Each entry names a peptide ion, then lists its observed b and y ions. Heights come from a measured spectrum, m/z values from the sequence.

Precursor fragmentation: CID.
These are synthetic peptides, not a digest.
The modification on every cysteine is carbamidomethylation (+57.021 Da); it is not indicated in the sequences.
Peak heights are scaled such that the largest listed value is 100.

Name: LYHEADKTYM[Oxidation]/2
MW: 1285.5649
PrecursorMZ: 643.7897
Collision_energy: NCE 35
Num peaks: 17
329.1166 4 y2
414.2136 12 b3
430.1642 2 y3
505.7160 100 y8^2
543.2562 8 b4
558.2592 4 y4
561.2667 5 b9^2
587.2477 10 y9^2
614.2933 5 b5
673.2861 6 y5
729.3203 4 b6
744.3232 19 y6
857.4152 3 b7
873.3658 20 y7
958.4629 3 b8
1010.4247 5 y8
1121.5262 6 b9

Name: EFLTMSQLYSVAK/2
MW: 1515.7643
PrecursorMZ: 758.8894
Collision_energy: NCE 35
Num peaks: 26
218.1499 3 y2
277.1183 11 b2
317.2183 4 y3
390.2024 7 b3
404.2504 39 y4
491.2500 8 b4
513.7681 4 y9^2
564.2919 11 y10^2
567.3137 35 y5
620.8339 18 y11^2
622.2905 19 b5
680.3978 22 y6
694.3682 7 y12^2
709.3225 6 b6
808.4564 16 y7
837.3811 4 b7
895.4883 100 y8
950.4652 11 b8
1026.5288 60 y9
1113.5286 18 b9
1127.5765 68 y10
1200.5605 4 b10
1240.6606 17 y11
1299.6289 4 b11
1370.6660 13 b12
1387.7290 1 y12

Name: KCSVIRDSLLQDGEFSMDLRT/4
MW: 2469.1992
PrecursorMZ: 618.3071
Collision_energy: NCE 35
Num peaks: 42
276.1666 3 y2
318.1627 2 y5^2
361.6787 3 y6^2
376.1649 3 b3
389.2507 6 y3
430.2263 1 b7^2
434.2396 3 b11^3
435.2129 11 y7^2
472.5819 2 b12^3
473.7424 1 b8^2
491.5891 6 b13^3
499.7342 2 y8^2
504.2776 16 y4
528.2449 5 y9^2
530.2844 5 b9^2
534.6033 13 b14^3
583.6260 29 b15^3
585.7584 7 y10^2
586.8264 18 b10^2
588.3174 44 b5
635.3181 11 y5
649.7877 4 y11^2
650.8557 18 b11^2
656.3169 3 b17^3
694.6592 9 b18^3
699.0211 2 y18^3
706.3297 2 y12^2
708.3692 6 b12^2
722.3502 16 y6
728.0318 2 y19^3
732.3539 8 b19^3
736.8799 6 b13^2
744.4185 4 b6
781.3754 4 y20^3
784.3876 100 b20^3
801.4012 71 b14^2
806.3878 2 y14^2
863.9012 1 y15^2
869.4186 7 y7
874.9354 18 b15^2
918.4515 10 b16^2
1041.4851 4 b18^2

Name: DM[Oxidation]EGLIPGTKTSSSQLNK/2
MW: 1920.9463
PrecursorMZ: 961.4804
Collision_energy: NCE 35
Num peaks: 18
449.1337 3 b4
562.2177 11 b5
589.3304 1 y5
624.3331 4 y12^2
675.3018 13 b6
676.3624 5 y6
680.8752 2 y13^2
763.3945 2 y7
765.9279 8 y15^2
830.4492 3 y16^2
864.4421 4 y8
888.4276 2 b17^2
903.9669 21 y17^2
930.4237 12 b9
992.5371 2 y9
1150.6062 2 y11
1247.6591 100 y12
1360.7430 6 y13